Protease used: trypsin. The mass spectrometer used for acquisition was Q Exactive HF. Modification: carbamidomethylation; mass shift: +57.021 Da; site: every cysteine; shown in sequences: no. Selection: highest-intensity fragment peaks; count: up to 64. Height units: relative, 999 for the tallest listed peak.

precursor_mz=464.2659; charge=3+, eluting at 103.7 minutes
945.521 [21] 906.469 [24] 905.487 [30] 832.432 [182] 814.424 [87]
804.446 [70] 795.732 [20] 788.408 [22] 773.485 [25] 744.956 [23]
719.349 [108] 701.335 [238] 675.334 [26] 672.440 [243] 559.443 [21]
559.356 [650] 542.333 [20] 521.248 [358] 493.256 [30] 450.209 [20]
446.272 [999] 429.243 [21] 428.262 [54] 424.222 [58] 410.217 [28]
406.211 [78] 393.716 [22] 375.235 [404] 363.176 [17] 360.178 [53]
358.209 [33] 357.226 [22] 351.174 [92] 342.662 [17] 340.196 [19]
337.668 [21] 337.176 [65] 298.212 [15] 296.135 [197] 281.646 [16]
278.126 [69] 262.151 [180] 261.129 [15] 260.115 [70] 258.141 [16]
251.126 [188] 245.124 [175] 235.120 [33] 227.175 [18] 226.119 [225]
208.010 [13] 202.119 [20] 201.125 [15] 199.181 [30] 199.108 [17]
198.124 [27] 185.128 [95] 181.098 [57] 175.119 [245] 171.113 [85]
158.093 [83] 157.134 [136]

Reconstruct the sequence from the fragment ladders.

For the precursor at m/z 464.2659 in charge state 3+, the neutral mass is 1389.776 Da.

y ladder from the C-terminus, baseline water + proton = 19.018:
y1 175.119: +156.101 = R
y2 262.151: +87.032 = S
y3 375.235: +113.084 = L/I
y4 446.272: +71.037 = A
y5 559.356: +113.084 = L/I
y6 672.440: +113.084 = L/I
y7 773.485: +101.045 = T
The gap from the last y ion to the whole peptide (MH+) is 617.30, which corresponds to residues not identified by this step

b series (read from the N-terminus; start 1.007, a proton):
b 296.135: +295.128 = residues not identified by this step
b 521.248: +225.113 = a gap, perhaps P + Q
b 719.349: +198.101 = a gap, perhaps P + T
b 832.432: +113.083 = L/I
b 945.521: +113.089 = L/I

Joining the ladders at b 521.248 and y 773.485: 97.06 = P

Combined: [295.128][225.113]PTLLALSR. These steps give only the mass of each gap. L is written for L/I.

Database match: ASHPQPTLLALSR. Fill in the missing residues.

Gap 295.128 -> ASH (295.128)
Gap 225.113 -> PQ (225.111)
Calculated mass 1389.773 Da; observed 1389.776 Da.

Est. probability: 99%
Peak identities:
- 446.27: y4
- 559.36: y5
- 375.24: y3
- 521.25: b5
- 175.12: y1
- 672.44: y6
- 701.34: b7-H2O
- 226.12: PQ internal
- 296.14: b3
- 832.43: b8
- 262.15: y2
- 245.12: y2-NH3
- 157.13: LA-CO internal
- 719.35: b7
- 185.13: LA internal
- 351.17: b7-H2O^2+
- 814.42: b8-H2O
- 171.11: PT-CO internal
- 158.09: y1-NH3
- 278.13: b3-H2O
- 424.22: PQPT internal
- 181.10: PT-H2O internal
- 428.26: y4-H2O
- 360.18: b7^2+
- 235.12: HP internal
- 358.21: y3-NH3
- 199.18: LL-CO internal
- 198.12: PQ-CO internal
- 773.49: y7
- 357.23: y3-H2O
- 945.52: b9
- 429.24: y4-NH3
- 450.21: SHPQ internal
- 542.33: y5-NH3
- 227.18: LL internal
- 363.18: HPQ internal
- 199.11: PT internal
- 298.21: LLA internal
- 201.13: LS internal
- 261.13: b5^2+